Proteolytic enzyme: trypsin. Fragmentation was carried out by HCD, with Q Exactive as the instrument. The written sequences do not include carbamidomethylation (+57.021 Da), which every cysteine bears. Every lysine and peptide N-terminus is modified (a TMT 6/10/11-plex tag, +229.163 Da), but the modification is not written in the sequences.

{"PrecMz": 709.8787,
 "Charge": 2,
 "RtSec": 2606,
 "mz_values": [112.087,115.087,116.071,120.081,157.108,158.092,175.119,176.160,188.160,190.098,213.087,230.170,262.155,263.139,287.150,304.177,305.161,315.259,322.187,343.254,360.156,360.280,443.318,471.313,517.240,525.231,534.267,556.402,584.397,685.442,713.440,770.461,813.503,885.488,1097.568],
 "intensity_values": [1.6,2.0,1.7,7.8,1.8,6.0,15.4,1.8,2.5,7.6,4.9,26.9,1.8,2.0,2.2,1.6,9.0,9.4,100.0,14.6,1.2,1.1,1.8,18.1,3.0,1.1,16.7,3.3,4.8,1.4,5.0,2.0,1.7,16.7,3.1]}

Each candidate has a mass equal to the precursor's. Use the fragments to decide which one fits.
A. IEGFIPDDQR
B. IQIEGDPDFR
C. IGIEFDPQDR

IQIEGDPDFR, choice B. Number of matched b and y ions: 2 for A, 10 for B and 2 for C.

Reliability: 99%
What each peak is: 322.187 (y_2), 230.170 (whole tag), 471.313 (b_2), 534.267 (y_4), 885.488 (b_6), 175.119 (y_1), 343.254 (b_1), 315.259 (a_1), 305.161 (y_2-NH3), 120.081 (imm F), 158.092 (y_1-NH3), 713.440 (b_4), 213.087 (internal DP), 584.397 (b_3), 556.402 (a_3), 1097.568 (b_8), 517.240 (y_4-NH3), 770.461 (b_5), 157.108 (y_1-H2O), 443.318 (a_2), 304.177 (y_2-H2O), 112.087 (imm R-NH3), 685.442 (a_4), 360.156 (internal PDF)